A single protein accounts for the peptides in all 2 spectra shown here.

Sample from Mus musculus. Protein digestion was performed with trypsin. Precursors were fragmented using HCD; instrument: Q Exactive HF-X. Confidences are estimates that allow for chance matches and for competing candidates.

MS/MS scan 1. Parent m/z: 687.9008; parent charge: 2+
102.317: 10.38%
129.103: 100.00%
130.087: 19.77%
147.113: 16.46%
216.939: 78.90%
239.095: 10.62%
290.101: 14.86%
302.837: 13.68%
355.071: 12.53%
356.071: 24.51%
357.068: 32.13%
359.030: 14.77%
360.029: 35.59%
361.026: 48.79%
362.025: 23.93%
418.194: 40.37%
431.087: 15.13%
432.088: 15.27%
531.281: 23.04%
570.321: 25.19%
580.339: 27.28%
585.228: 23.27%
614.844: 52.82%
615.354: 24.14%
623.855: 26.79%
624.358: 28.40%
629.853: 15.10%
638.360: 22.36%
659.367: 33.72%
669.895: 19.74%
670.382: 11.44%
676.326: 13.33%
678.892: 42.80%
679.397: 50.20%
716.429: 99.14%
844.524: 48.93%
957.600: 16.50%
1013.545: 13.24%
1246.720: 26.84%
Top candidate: KSSDIKPGLSSKK
Posterior probability: 99%
Competing matches: none found
Ion assignments:
129.103: y1-H2O
716.429: y7
614.844: b12^2
679.397: p-NH3^2
844.524: y8
678.892: p-H2O^2
418.194: b4
659.367: b6
624.358: y12^2+i
580.339: y11^2
1246.720: y12
623.855: y12^2
570.321: internal-PGLSSK
531.281: b5
130.087: y1-NH3
957.600: y9
147.113: y1
1013.545: b10

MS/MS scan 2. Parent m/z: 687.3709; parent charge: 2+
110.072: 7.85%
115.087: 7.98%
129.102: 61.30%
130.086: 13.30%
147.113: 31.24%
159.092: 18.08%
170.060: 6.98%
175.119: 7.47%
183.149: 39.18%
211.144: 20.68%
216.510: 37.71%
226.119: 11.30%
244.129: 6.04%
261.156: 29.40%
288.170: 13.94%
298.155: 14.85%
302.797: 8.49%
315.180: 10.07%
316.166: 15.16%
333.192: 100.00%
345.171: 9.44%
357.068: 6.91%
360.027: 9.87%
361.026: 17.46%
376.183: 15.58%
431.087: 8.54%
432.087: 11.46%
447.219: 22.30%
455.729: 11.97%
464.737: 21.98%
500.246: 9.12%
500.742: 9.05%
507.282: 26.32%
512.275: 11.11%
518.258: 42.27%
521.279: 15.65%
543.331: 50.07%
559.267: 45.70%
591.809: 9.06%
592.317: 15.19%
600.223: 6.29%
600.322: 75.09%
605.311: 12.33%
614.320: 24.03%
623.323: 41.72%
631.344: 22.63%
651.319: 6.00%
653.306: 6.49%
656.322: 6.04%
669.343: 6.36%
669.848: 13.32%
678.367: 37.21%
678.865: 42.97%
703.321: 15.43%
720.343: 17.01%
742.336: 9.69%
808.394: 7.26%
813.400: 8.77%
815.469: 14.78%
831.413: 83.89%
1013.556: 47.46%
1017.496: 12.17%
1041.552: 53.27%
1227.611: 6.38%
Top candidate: GMRVDGSKPIWK
Posterior probability: 99%
Competing matches: none found
Ion assignments:
333.192: y2
831.413: b8
129.102: y1-H2O
1041.552: b10
543.331: y4
1013.556: a10
559.267: b5
678.865: p-NH3^2
183.149: internal-PI-CO
678.367: p-H2O^2
147.113: y1
614.320: b11^2
464.737: b9^2
211.144: internal-PI
159.092: Imm-W
521.279: b10^2
703.321: b7
316.166: y2-NH3
815.469: y7
130.086: y1-NH3
605.311: b11-H2O^2
455.729: b9-H2O^2
512.275: b10-H2O^2
315.180: y2-H2O
345.171: b3
813.400: b8-H2O

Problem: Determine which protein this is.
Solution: FMR1-interacting protein NUFIP2 (Nufip2, Q5F2E7).

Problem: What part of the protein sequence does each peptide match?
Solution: GMRVDGSKPIWK (270-281), KSSDIKPGLSSKK (302-314).

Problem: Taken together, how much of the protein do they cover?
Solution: 4% coverage, from 25 of 692 residues.